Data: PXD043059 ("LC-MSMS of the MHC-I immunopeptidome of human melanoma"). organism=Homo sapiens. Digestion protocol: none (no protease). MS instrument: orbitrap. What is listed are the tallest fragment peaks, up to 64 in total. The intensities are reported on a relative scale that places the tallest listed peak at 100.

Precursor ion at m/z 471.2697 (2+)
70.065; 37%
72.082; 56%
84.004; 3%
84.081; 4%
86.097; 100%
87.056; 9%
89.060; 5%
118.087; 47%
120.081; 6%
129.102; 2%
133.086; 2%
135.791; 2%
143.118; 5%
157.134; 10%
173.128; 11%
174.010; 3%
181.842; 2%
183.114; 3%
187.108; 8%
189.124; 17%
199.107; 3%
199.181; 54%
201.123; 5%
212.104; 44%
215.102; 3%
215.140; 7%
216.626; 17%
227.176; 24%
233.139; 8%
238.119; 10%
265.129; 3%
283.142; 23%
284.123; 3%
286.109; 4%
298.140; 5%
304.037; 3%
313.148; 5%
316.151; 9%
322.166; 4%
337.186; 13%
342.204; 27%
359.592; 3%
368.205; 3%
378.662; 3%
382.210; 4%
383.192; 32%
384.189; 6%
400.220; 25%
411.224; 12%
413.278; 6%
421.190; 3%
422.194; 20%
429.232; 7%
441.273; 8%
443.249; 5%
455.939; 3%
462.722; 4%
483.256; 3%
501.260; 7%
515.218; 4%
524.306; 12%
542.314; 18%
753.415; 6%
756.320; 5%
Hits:
* LLDVTPNAV - 0.98
Modifications: none
Formula: C42H72N10O14
Monoisotopic mass: 940.5229 Da
Cleavages seen: 6 of 8
From protein: Tight junction protein 1 (TJP1, Q07157)
Taxon: Homo sapiens
Observed mass: 940.525 Da
Fragment annotation:
mz,ion
70.065,immonium P
72.082,immonium V
86.097,immonium L/I
87.056,immonium N
118.087,y1
173.128,int VT-CO
183.114,int VT-H2O
187.108,int DV-CO
189.124,y2
199.107,int TP
199.181,a2
201.123,int VT
212.104,int PN
215.102,int DV
227.176,b2
283.142,int PNA
298.140,int DVT-H2O
316.151,int DVT
342.204,b3
382.210,y4-H2O
383.192,y4-NH3
384.189,int TPNA
400.220,y4
413.278,a4
429.232,int LDVT
441.273,b4
483.256,y5-H2O
501.260,y5
524.306,b5-H2O
542.314,b5
753.415,b7